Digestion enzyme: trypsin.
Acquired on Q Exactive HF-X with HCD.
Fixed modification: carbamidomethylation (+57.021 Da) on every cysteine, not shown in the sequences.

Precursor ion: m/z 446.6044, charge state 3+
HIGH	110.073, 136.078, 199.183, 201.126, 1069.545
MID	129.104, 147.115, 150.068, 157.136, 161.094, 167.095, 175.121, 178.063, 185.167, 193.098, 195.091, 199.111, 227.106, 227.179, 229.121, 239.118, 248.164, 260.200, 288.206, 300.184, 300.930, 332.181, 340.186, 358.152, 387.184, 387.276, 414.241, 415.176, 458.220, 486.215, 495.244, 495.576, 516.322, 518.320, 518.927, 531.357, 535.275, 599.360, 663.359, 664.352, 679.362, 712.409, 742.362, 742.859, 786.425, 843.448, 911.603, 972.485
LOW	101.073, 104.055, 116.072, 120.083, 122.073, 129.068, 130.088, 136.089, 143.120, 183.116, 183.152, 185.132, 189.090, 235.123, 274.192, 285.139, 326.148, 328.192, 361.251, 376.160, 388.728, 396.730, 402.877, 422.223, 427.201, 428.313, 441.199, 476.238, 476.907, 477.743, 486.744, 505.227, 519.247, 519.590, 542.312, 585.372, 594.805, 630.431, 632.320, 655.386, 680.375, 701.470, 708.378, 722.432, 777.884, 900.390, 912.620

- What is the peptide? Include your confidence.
  TSTHPLAVGILTK - near certain

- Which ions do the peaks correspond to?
  H immonium 110.073, y2-17(2+) 116.072, y1-18 129.104, y1-17 130.088, y1 147.115, a2 161.094, b2 189.090, y2 248.164, y3 361.251, b4 427.201, y10-17(2+) 516.322, y5 531.357, y6 630.431, y7 701.470, b7 708.378, y9 911.603
Likely interfering peptide: LLAGYGHPEMGHMLVR (4+), giving y1 175.121, b2 227.179, y2 274.192, y3 387.276, y4 518.320, y7 843.448, y8 972.485, y9 1069.545